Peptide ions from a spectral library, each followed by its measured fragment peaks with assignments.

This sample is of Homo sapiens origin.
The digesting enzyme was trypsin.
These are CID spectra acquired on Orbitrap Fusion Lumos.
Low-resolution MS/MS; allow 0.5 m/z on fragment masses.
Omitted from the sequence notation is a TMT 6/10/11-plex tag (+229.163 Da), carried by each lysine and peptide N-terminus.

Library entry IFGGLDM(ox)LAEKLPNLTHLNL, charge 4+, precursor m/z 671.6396
461.27 13 y(8) 2+
487.21 8
490.41 19 b(2) or b(7) 2+
546.86 23
550.77 100
558.28 11
582.36 31 b(9) 2+
588.35 22
600.39 8
615.24 8
622.38 7
636.37 7
638.47 8
639.45 10
641.22 6
646.86 8 b(10) 2+
649.08 6
650.25 13
652.47 7
653.77 13
655.32 12
656.46 10
659.63 6
662.90 25
696.51 11 y(10) 2+
761.04 13 y(11) 2+
770.06 7
796.52 20 y(12) 2+
813.66 10 b(18) 3+
819.35 8
825.58 15 b(11) 2+
827.85 11
851.78 30 b(19) 3+
852.81 7
882.08 26 b(12) 2+
883.17 6
904.26 6
921.46 55 y(8)
922.49 21 y(8) isotope
979.50 8 b(7)
Assignment confidence: very strong